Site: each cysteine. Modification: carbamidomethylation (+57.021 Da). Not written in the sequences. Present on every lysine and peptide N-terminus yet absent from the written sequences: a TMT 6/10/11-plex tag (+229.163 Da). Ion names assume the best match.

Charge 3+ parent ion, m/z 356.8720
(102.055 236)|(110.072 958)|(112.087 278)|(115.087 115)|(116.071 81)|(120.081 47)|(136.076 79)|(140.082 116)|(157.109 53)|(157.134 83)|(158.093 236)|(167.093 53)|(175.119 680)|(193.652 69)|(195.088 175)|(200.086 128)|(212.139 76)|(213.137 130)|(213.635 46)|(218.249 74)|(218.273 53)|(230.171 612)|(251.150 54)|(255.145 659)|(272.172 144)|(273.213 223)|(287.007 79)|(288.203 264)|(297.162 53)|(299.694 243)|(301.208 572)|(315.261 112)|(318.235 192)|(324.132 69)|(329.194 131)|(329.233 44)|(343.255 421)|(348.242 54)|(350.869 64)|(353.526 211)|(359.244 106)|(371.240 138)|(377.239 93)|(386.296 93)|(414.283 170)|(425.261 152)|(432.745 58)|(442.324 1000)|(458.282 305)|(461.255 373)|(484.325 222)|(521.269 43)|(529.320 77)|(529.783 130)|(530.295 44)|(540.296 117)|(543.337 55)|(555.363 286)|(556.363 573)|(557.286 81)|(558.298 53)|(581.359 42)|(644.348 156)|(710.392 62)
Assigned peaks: 175.119 y1, 288.203 y2, 425.261 y3, 213.137 y3^2, 343.255 b1, 458.282 b2, 529.320 b3, 644.348 b4, 157.109 y1-H2O, 158.093 y1-NH3, 297.162 y5-H2O^2, 315.261 a1, 350.869 prec-H2O^3, 324.132 ADH internal, 110.072 imm. H, 112.087 imm. R-NH3, 230.171 tag ion
Possible sequences:
#1 LDADHLR (confidence 99%)
Theoretical neutral mass: 1067.5926 Da | Backbone bonds with an ion: 6 of 6 | Source protein: Arf-GAP with Rho-GAP domain, ANK repeat and PH domain-containing protein 1 (Arap1, A0A8I6AQA1) | Taxon: Rattus norvegicus | Order taken from the database: none

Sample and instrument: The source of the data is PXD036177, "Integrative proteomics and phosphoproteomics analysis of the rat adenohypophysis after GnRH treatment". The sample material stems from Rattus norvegicus. enzyme=trypsin. Acquired on Q Exactive HF with HCD.